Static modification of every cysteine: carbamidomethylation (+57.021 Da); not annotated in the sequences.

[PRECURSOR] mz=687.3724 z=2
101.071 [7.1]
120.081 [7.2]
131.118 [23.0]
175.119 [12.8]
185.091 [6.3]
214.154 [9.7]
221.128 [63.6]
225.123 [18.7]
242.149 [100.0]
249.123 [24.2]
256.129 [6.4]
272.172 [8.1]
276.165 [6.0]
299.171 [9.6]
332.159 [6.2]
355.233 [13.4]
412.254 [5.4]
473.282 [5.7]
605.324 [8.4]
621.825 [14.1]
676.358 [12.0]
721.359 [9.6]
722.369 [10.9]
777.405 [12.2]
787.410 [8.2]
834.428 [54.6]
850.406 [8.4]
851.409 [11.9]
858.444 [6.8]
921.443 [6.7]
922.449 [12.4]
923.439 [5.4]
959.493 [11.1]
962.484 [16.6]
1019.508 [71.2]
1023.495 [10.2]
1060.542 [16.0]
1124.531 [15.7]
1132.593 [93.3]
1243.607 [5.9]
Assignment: IQLGQGTATEVTR
Match confidence: 0.99
Other possibilities: none
Chemical formula: C57H100N18O21
Calculated monoisotopic mass: 1372.7310 Da
Mass error: -0.6 ppm
Bond coverage: 9 of 12
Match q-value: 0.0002
From protein: Uncharacterized protein (AXG93_1615s1000, A0A176VUL2)
Protein's organism: Marchantia polymorpha
Residues whose order the peaks leave open: I1-Q2, T9-V11
Marked peaks: 101.071 -> immonium Q, 175.119 -> y_1, 214.154 -> a_2, 225.123 -> b_2-NH3, 242.149 -> b_2, 276.165 -> y_2, 299.171 -> int(QLG), 355.233 -> b_3, 412.254 -> b_4, 605.324 -> y_5, 621.825 -> y_12-H2O^2, 676.358 -> y_6, 777.405 -> y_7, 834.428 -> y_8, 962.484 -> y_9, 1019.508 -> y_10, 1132.593 -> y_11
Likely interfering peptide: TFTTAETM(ox)LNAR (2+), giving 249.123 -> b_2, 473.282 -> y_4, 721.359 -> y_6, 850.406 -> y_7, 921.443 -> y_8

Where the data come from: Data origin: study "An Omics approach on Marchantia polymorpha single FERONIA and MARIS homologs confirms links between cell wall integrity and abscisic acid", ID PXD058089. The material is from Marchantia polymorpha. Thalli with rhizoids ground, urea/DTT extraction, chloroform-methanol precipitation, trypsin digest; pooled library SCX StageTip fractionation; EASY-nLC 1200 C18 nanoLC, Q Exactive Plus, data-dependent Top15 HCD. Sample conditions: run type: fraction series; material: thallus with rhizoids; pooled conditions: Tak-1, Tak-2, Mpfer-1, Mpmri-1; extract: strong cation exchange fractionation; fraction: SCX fraction 6. Enzyme: trypsin. Acquisition details: instrument Q Exactive Plus, fragmentation HCD.